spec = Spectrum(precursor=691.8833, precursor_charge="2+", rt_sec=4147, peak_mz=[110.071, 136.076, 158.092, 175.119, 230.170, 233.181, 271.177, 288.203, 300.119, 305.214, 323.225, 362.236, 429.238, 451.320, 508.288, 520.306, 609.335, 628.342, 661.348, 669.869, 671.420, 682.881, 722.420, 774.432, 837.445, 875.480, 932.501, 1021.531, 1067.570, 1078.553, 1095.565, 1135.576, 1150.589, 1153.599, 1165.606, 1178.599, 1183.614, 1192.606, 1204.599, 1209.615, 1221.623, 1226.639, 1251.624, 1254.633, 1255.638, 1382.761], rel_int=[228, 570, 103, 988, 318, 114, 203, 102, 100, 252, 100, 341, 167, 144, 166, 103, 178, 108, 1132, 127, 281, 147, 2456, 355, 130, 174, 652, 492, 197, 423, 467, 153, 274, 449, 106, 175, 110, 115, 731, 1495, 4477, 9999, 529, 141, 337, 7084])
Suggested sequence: (tmtpro)-GPSDITGYIR
Match confidence: 99%
PTMs: a TMTpro tag on the N-terminus | Backbone bonds with an ion: 8 of 9 | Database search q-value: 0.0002 | Measured neutral mass: 1381.752 Da | Residues the ladder does not order: P2-S3
Fragment assignments:
- 175.119: y(1)
- 288.203: y(2)
- 508.288: y(4)
- 609.335: y(5)
- 722.420: y(6)
- 837.445: y(7)
- 1021.531: y(9)
- 362.236: b(1)
- 661.348: b(4)
- 774.432: b(5)
- 875.480: b(6)
- 932.501: b(7)
- 1095.565: b(8)
- 158.092: y(1)-NH3
- 271.177: y(2)-NH3
- 1067.570: a(8)
- 682.881: precursor-H2O 2+
- 1382.761: precursor
- 300.119: int PSD
- 136.076: Imm-Y
- 305.214: whole tag

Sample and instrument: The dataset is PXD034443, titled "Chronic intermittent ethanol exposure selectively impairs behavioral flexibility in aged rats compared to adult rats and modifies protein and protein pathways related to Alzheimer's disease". Taxon: Rattus norvegicus. Conditions of this sample: material: hippocampus; time: young adult (8 weeks old at start); tmt mix: ethanol gavage and water gavage rats; fraction: 1. Proteolysis was carried out with trypsin. The instrument in this experiment was Q Exactive HF.